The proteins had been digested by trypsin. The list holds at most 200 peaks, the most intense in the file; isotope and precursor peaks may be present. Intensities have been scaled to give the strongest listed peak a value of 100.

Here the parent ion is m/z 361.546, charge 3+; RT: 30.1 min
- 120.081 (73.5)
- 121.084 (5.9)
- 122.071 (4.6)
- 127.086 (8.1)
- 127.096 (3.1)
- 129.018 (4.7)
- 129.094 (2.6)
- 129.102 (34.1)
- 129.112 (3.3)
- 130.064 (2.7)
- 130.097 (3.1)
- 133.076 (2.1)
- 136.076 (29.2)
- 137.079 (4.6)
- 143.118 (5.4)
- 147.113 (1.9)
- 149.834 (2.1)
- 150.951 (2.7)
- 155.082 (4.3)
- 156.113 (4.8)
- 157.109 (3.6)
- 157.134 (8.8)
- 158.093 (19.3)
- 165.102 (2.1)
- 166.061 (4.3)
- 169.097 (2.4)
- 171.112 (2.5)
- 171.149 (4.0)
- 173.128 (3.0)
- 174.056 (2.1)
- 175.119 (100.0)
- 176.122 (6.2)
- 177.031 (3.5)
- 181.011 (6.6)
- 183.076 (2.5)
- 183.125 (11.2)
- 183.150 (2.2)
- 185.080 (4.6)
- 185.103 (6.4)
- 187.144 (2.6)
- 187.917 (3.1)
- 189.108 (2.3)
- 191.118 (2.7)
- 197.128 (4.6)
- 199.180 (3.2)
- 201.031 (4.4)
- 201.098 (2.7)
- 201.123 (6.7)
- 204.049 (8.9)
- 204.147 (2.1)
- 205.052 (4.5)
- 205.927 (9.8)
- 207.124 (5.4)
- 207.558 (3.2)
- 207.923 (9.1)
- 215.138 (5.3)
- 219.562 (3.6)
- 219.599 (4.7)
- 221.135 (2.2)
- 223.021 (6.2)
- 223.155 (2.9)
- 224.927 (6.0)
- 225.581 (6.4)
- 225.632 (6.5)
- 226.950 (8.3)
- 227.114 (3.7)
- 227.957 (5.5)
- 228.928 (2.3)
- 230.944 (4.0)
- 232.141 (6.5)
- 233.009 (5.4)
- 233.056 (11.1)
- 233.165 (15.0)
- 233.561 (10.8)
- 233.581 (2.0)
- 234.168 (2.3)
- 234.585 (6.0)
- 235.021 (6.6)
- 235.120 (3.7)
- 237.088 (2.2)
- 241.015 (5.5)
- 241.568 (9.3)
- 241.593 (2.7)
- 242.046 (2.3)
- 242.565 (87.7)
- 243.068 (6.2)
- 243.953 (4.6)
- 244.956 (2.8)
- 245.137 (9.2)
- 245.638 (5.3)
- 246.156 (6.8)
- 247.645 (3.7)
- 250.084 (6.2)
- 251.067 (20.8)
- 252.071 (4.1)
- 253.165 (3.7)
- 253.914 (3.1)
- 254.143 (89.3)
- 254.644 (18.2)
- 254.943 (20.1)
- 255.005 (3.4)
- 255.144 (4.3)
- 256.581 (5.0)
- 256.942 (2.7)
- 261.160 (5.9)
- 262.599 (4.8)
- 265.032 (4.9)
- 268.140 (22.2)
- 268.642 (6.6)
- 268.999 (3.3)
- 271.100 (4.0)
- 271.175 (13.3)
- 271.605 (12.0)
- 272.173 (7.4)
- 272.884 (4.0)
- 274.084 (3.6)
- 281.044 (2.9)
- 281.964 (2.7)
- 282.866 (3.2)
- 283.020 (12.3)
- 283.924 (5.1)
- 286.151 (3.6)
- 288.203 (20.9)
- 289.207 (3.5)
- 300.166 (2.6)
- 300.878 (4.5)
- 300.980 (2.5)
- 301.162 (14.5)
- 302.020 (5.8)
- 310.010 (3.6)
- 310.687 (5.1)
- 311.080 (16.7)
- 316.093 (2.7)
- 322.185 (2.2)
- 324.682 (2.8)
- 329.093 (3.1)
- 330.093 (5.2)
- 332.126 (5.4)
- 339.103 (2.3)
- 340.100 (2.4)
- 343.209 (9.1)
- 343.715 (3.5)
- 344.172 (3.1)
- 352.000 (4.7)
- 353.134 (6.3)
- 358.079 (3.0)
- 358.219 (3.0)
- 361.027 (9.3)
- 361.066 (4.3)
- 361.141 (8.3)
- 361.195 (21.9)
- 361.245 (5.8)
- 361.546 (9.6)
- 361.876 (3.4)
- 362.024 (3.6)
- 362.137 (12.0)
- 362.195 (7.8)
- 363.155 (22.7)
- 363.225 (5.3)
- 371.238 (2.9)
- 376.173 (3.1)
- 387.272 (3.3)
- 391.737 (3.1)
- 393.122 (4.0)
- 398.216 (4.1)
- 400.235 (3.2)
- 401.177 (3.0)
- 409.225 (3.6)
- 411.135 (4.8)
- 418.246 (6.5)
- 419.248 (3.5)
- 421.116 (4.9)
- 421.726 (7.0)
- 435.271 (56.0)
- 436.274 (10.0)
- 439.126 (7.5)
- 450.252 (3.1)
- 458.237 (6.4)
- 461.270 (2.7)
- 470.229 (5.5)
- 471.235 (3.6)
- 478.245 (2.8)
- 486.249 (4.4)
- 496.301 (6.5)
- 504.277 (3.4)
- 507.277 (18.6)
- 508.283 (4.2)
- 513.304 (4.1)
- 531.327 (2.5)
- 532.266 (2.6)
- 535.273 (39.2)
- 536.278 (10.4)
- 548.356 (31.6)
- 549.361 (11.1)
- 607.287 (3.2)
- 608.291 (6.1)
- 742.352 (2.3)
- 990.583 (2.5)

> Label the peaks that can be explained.
175.119 y1 +R; 288.203 y2 +L; 435.271 y3 +F; 548.356 y4 +L; 343.209 y5^2+ +H; 391.737 y6^2+ +P; 513.304 y8^2+ +SR; 301.162 b3 +GSR; 398.216 b4 +P; 535.273 b5 +H; 268.140 b5^2+; 324.682 b6^2+ +L; 157.109 y1-H2O; 158.093 y1-NH3; 271.175 y2-NH3; 418.246 y3-NH3; 531.327 y4-NH3; 461.270 y7-NH3^2+; 507.277 a5; 361.546 p^3+; 120.081 imm. F; 129.112 imm. R; 121.084 imm. F M+1; 176.122 y1 M+1; 268.642 b5^2+ M+1; 289.207 y2 M+1; 343.715 y5^2+ M+1; 419.248 y3-NH3 M+1; 436.274 y3 M+1; 508.283 a5 M+1; 536.278 b5 M+1; 549.361 y4 M+1

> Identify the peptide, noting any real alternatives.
{"GSRPHLFLR": "99%"}

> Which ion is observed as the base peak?
m/z 175.119 corresponds to y1, i.e. the last residue (R), charge 1+.